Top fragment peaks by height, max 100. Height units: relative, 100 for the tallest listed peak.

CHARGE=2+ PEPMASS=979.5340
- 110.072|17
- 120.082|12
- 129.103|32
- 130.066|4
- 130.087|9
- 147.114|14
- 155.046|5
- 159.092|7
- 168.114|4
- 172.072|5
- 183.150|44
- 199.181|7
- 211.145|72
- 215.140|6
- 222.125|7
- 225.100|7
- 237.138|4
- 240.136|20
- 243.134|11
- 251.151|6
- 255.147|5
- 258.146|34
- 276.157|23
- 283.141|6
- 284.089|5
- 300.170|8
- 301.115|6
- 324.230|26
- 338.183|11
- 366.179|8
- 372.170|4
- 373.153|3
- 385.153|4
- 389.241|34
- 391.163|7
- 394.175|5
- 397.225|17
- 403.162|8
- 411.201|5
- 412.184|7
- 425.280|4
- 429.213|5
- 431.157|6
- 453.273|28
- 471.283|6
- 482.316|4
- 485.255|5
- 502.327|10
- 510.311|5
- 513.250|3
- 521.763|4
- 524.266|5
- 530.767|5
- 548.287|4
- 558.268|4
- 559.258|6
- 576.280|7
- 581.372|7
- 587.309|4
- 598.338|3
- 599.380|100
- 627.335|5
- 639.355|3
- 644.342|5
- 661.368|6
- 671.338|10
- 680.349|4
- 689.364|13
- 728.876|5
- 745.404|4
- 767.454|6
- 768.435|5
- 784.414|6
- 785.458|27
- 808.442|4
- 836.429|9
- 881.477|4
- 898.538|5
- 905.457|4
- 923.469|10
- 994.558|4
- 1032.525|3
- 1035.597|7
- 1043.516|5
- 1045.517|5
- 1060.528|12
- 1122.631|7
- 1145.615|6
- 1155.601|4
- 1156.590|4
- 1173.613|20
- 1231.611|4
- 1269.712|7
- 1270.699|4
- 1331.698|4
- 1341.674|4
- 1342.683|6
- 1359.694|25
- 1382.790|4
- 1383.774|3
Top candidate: KGNEFLFSHLWPLIEK
Probability: 99%
Modified residues: none
Chemical formula: C95H140N22O23
Monoisotopic mass: 1957.0462 Da
Mass error: +3.7 ppm
Cleavages seen: 13 of 15
Protein match: Isoamyl acetate-hydrolyzing esterase 1 homolog (IAH1, Q2TAA2)
Protein positions: 203-218
Assignments: 147.114 [y1], 276.157 [y2], 389.241 [y3], 502.327 [y4], 599.380 [y5], 785.458 [y6], 898.538 [y7], 1035.597 [y8], 1122.631 [y9], 1269.712 [y10], 1382.790 [y11], 300.170 [b3], 429.213 [b4], 576.280 [b5], 689.364 [b6], 836.429 [b7], 923.469 [b8], 1060.528 [b9], 530.767 [b9^2], 1173.613 [b10], 587.309 [b10^2], 1359.694 [b11], 680.349 [b11^2], 728.876 [b12^2], 129.103 [y1-H2O], 130.087 [y1-NH3], 258.146 [y2-H2O], 581.372 [y5-H2O], 767.454 [y6-H2O], 768.435 [y6-NH3], 168.114 [b2-H2O], 283.141 [b3-NH3], 411.201 [b4-H2O], 412.184 [b4-NH3], 558.268 [b5-H2O], 559.258 [b5-NH3], 905.457 [b8-H2O], 521.763 [b9-H2O^2], 1155.601 [b10-H2O], 1156.590 [b10-NH3], 1341.674 [b11-H2O], 671.338 [b11-H2O^2], 548.287 [a5], 661.368 [a6], 808.442 [a7], 1032.525 [a9], 1145.615 [a10], 1331.698 [a11], 172.072 [int. GN], 183.150 [int. PL-CO], 211.145 [int. PL], 215.140 [int. IE-CO], 225.100 [int. SH], 243.134 [int. IE], 251.151 [int. HL], 301.115 [int. GNE], 324.230 [int. PLI], 338.183 [int. SHL], 372.170 [int. FSH], 373.153 [int. NEF-H2O], 391.163 [int. NEF], 397.225 [int. LWP], 453.273 [int. PLIE], 485.255 [int. LFSH], 510.311 [int. LWPL], 524.266 [int. SHLW], 110.072 [immonium H], 120.082 [immonium F], 159.092 [immonium W]

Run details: The specimen is from Homo sapiens. Fragmentation used: HCD.